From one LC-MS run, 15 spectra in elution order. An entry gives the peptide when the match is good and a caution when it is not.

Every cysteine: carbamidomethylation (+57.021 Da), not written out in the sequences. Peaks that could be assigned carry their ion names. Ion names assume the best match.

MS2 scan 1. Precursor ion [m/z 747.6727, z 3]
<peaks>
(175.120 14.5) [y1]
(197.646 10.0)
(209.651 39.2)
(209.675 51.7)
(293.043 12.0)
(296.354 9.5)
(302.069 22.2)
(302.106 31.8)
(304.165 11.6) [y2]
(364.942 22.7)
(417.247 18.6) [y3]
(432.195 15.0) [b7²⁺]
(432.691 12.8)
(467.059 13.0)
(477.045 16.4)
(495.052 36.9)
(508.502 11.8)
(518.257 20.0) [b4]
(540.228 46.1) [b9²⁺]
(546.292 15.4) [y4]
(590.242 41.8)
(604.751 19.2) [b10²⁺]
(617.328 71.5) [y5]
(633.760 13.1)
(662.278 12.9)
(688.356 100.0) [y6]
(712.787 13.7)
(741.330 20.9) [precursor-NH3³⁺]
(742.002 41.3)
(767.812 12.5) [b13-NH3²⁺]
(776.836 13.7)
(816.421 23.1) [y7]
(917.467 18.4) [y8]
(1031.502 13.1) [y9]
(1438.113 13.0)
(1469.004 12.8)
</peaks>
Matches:
1. SRHHTEDTDENTQAAEIER as its M+2 isotope (prob. 0.95)
Backbone bonds with an ion: 12 of 18

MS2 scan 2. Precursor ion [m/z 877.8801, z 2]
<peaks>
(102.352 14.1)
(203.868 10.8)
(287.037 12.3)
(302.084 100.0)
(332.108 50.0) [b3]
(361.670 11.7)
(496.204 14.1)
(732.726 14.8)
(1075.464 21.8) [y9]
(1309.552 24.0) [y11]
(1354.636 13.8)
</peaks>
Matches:
1. ESDISFNGEQQEDQK as its M+1 isotope (prob. 0.60)

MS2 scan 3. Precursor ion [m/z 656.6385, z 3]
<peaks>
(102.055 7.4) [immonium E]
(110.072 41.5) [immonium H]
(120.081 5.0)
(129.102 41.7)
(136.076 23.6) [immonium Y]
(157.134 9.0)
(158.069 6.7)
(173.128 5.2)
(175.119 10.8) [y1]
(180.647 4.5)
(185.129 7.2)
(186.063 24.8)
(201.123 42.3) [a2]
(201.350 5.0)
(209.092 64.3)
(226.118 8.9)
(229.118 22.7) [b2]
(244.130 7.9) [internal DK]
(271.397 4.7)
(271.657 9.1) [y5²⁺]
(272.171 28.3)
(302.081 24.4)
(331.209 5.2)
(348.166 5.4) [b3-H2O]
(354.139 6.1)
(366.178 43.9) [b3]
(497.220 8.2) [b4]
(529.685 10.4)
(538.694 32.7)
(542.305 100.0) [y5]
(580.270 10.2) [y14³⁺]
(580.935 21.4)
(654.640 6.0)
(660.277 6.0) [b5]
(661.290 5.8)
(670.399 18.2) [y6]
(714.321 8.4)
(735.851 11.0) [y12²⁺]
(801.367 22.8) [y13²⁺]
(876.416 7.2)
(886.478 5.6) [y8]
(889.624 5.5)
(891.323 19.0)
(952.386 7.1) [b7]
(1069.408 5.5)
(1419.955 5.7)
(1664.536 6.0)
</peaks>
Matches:
1. DIHMYYEETDKPAQAR as its M+1 isotope (prob. 0.99)
Backbone bonds with an ion: 9 of 15

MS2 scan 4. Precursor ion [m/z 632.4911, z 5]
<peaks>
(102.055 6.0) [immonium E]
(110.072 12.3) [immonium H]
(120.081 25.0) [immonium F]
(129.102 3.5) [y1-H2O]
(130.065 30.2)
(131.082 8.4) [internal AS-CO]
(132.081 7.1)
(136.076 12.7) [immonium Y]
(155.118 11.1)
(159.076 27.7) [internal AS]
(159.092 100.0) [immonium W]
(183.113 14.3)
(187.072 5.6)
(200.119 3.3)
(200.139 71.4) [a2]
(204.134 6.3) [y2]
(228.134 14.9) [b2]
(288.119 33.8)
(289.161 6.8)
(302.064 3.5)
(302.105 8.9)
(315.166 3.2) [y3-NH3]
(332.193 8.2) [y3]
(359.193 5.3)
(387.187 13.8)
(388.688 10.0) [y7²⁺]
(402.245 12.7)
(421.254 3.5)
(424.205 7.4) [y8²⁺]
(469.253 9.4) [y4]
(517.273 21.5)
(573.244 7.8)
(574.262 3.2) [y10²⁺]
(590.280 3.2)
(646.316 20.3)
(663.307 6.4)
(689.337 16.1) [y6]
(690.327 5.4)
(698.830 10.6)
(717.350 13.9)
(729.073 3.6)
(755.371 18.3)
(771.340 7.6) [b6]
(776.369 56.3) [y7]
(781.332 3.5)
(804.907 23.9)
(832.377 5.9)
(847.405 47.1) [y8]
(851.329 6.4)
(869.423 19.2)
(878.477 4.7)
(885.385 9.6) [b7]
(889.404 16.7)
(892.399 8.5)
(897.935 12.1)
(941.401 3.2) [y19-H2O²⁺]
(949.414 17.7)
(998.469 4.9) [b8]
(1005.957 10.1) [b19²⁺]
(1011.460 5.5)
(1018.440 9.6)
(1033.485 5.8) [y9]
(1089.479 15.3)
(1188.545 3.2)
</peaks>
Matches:
1. NLYNHENIFLSDHGGGAGNNWASGYHQGK as its M+1 isotope (prob. 0.85)
Backbone bonds with an ion: 12 of 28

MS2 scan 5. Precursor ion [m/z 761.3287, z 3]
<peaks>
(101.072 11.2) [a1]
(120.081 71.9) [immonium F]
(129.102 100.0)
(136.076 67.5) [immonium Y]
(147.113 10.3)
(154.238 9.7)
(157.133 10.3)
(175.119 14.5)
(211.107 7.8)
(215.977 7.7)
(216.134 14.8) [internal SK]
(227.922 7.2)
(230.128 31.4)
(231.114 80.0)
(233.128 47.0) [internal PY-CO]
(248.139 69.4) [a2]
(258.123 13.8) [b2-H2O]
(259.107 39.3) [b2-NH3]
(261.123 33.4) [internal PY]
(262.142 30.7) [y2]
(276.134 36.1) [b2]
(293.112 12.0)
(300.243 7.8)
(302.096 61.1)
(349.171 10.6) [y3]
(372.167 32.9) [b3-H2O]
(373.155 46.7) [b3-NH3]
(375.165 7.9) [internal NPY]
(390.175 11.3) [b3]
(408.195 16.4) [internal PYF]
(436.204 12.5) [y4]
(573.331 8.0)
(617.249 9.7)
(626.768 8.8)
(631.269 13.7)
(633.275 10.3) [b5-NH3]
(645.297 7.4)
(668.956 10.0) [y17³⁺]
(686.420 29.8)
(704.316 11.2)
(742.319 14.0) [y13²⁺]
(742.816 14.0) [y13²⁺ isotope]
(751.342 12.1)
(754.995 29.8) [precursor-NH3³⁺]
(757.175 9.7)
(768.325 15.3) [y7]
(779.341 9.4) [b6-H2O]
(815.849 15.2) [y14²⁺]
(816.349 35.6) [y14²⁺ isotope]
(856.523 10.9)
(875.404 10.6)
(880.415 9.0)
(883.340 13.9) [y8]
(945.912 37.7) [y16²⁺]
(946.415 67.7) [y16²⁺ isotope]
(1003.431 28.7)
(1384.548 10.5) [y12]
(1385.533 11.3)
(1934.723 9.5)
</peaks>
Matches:
1. QFNPYFVDEEKDSMNSSKD as its M+2 isotope (prob. 0.98)
Backbone bonds with an ion: 10 of 18

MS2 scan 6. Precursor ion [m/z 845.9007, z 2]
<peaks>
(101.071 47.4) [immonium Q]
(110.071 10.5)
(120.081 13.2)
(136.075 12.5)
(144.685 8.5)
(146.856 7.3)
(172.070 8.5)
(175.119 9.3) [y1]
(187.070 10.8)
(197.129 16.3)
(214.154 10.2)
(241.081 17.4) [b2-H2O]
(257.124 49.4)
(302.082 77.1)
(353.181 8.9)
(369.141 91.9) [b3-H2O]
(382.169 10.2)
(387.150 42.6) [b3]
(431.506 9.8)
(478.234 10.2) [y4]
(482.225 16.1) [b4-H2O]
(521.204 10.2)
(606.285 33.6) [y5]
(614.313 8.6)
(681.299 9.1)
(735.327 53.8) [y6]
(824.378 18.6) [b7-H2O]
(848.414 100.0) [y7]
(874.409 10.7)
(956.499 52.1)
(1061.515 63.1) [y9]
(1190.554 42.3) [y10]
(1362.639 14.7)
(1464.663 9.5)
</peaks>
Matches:
1. EEQLENVLEQESSR as its M+1 isotope (prob. 0.99)
Backbone bonds with an ion: 8 of 13

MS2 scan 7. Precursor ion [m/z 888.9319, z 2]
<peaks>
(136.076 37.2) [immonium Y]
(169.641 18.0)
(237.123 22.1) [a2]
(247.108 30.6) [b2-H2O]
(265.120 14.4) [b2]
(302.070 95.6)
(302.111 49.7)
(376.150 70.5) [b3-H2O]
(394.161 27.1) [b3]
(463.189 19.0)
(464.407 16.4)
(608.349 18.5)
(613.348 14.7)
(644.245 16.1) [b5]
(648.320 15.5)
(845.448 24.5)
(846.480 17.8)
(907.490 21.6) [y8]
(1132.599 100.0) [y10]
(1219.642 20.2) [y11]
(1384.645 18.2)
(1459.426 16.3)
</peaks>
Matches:
1. YTEYSPQYLVDNVGK as its M+1 isotope (prob. 0.90)
Backbone bonds with an ion: 5 of 14

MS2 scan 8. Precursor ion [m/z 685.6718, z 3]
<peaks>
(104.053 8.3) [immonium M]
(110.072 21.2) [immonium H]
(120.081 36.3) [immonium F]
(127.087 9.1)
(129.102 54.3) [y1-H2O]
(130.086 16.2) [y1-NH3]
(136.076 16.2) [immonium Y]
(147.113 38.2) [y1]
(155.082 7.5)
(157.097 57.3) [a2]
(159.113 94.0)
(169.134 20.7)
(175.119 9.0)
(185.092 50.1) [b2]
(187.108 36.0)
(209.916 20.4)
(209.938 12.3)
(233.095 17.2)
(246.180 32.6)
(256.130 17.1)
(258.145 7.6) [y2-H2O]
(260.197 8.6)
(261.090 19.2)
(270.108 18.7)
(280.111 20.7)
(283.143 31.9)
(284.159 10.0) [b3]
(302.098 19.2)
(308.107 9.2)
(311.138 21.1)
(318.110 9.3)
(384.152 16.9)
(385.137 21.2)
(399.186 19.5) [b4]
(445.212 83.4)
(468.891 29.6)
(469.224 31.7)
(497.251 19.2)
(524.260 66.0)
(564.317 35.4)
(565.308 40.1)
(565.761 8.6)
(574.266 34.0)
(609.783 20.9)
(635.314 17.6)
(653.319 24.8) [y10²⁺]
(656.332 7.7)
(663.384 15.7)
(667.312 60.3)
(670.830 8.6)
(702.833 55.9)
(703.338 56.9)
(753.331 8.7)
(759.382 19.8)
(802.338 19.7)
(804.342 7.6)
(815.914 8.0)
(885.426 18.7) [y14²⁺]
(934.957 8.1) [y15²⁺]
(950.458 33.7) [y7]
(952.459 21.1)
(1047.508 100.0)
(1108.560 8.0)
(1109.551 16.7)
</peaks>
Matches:
1. SPVDFTTLELHNLM[Oxidation]YEK as its M+2 isotope (prob. 0.80)

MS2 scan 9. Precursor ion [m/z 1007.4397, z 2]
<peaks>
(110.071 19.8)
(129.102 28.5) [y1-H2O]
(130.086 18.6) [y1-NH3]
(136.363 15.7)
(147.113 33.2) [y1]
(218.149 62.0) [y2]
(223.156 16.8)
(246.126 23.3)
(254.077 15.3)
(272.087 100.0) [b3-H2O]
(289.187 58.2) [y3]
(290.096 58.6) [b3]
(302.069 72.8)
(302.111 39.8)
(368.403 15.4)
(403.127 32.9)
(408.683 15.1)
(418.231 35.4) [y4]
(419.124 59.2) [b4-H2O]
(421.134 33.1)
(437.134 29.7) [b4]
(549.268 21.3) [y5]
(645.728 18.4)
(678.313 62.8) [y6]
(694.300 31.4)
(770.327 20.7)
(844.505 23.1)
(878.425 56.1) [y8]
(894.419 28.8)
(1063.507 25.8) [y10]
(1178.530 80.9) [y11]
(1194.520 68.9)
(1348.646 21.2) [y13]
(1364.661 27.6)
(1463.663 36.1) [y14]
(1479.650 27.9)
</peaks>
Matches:
1. DSSM[Oxidation]LDGLDNASIEMEAAK as its M+1 isotope (prob. 0.99)
Backbone bonds with an ion: 13 of 18

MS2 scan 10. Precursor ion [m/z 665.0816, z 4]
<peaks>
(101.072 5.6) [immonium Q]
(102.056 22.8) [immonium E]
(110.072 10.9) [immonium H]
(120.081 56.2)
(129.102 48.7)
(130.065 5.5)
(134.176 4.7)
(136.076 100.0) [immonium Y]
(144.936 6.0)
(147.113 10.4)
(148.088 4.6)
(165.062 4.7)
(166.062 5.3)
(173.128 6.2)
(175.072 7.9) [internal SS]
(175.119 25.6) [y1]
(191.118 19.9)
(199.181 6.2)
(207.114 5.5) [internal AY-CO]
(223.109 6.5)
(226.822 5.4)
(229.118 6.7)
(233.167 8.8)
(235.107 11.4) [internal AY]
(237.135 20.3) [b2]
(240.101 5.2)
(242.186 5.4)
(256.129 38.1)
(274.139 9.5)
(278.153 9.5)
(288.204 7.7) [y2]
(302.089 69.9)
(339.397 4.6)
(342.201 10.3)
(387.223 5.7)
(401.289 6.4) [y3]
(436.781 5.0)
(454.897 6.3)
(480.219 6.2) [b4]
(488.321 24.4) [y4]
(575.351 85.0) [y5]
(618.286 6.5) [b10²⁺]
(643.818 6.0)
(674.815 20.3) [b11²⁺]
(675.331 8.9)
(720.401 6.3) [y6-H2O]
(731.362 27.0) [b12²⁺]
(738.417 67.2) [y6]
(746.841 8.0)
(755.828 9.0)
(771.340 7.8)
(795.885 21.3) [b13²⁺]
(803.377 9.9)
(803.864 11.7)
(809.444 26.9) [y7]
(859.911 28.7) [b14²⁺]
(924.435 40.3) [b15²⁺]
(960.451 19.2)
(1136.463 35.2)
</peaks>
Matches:
1. VHNEM[Oxidation]ETQIHLIEQEAYSSILR as its M+1 isotope (prob. 0.98)
Backbone bonds with an ion: 14 of 21

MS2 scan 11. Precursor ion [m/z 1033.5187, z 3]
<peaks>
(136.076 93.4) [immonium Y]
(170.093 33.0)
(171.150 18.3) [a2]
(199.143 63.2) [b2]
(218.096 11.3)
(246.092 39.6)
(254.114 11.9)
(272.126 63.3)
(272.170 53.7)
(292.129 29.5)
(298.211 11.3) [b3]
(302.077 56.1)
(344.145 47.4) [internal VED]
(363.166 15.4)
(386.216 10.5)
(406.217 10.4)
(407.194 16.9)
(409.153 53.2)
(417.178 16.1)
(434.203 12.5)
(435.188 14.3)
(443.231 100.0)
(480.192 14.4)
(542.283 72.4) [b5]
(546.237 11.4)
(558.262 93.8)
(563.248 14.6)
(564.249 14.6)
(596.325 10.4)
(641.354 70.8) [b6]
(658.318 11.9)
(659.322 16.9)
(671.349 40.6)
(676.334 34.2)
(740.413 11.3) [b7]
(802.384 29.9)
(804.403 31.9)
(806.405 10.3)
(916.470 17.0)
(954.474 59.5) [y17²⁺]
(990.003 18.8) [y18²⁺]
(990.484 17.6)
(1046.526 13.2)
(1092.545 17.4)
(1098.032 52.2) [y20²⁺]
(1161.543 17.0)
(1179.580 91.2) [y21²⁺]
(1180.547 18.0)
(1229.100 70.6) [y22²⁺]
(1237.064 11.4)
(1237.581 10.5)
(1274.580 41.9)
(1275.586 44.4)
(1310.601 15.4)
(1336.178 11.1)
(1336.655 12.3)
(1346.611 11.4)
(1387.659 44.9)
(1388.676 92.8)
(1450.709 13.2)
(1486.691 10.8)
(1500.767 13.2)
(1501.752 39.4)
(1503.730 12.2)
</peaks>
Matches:
1. VVVEDVVYESAPSNLEDLSTSSDLAFRR as its M+1 isotope (prob. 0.90)
Backbone bonds with an ion: 8 of 27

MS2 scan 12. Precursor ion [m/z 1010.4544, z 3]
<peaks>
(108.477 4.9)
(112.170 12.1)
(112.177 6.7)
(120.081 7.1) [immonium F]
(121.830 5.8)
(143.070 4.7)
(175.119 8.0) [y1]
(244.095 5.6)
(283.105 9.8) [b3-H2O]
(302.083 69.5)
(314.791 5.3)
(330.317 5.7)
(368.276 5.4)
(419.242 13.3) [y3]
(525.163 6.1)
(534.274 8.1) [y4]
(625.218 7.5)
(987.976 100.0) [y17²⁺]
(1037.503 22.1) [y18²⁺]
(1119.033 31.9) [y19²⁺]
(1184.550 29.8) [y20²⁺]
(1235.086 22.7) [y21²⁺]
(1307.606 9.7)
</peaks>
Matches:
1. EGNDGSTMYVPYVSSAFYASRPDDIMR as its M+1 isotope (prob. 0.90)
Backbone bonds with an ion: 8 of 26

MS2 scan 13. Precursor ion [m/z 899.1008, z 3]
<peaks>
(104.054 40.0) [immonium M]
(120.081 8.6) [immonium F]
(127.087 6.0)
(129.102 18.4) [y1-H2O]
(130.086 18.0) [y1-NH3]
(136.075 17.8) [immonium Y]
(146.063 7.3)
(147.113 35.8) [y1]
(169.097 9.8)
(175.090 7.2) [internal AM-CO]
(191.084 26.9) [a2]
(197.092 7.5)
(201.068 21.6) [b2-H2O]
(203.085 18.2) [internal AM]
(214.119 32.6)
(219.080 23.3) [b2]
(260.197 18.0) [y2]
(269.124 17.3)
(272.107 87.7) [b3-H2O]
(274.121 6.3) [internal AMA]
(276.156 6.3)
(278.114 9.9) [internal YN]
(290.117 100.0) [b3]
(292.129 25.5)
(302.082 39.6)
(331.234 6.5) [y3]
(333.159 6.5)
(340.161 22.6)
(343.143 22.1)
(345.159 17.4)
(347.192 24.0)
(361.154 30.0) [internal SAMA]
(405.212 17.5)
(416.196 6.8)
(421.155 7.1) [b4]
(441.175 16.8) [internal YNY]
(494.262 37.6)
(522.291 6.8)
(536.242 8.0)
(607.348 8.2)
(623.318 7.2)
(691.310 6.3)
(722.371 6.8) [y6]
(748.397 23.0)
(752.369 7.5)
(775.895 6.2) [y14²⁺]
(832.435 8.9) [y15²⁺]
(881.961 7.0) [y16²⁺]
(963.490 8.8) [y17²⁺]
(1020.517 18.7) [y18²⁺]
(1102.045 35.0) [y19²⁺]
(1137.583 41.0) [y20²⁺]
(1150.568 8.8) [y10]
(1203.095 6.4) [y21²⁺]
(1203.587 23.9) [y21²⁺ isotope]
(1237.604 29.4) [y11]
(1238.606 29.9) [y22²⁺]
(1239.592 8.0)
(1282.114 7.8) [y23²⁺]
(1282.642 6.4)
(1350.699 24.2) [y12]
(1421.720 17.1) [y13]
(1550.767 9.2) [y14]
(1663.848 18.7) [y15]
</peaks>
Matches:
1. MSAMAYNYVLEALSENGKFDEALK as its M+1 isotope (prob. 0.99)
Backbone bonds with an ion: 18 of 23

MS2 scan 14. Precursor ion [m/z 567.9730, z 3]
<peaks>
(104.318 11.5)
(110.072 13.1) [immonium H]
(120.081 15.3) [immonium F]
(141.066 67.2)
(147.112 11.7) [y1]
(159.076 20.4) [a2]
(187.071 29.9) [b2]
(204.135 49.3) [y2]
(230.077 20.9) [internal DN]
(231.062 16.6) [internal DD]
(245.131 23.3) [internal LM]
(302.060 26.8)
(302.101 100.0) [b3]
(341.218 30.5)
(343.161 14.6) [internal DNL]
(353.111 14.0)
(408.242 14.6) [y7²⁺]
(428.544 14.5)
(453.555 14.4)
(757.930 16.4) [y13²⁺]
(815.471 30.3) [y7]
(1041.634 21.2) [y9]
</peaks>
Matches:
1. ADDNLMLLHTILFGK as its M+1 isotope (prob. 0.90)
Backbone bonds with an ion: 6 of 14

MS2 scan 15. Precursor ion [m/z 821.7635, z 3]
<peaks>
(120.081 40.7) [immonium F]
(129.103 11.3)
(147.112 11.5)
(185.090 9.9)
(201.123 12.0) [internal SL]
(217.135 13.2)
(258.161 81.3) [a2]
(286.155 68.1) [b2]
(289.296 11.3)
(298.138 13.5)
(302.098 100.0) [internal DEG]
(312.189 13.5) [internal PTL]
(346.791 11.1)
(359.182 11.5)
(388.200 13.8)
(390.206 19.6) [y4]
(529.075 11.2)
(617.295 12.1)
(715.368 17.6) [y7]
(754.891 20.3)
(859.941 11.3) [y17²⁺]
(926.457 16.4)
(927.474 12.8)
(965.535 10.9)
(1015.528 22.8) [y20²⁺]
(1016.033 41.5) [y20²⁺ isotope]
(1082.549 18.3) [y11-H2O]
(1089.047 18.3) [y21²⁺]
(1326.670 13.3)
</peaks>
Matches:
1. WVFPTLVGFSLDEGAKPLDGASR as its M+1 isotope (prob. 0.60)

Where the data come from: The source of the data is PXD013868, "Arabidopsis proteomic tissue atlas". The origin of the sample is Arabidopsis thaliana. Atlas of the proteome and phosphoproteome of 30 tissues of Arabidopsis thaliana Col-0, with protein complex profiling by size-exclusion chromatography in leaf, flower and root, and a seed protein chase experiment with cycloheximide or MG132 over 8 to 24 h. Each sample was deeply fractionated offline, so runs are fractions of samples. Experimental condition: strain: Columbia-0; genotype: wild type. For digestion, trypsin was used. Note that the data were acquired on Q Exactive HF with HCD fragmentation.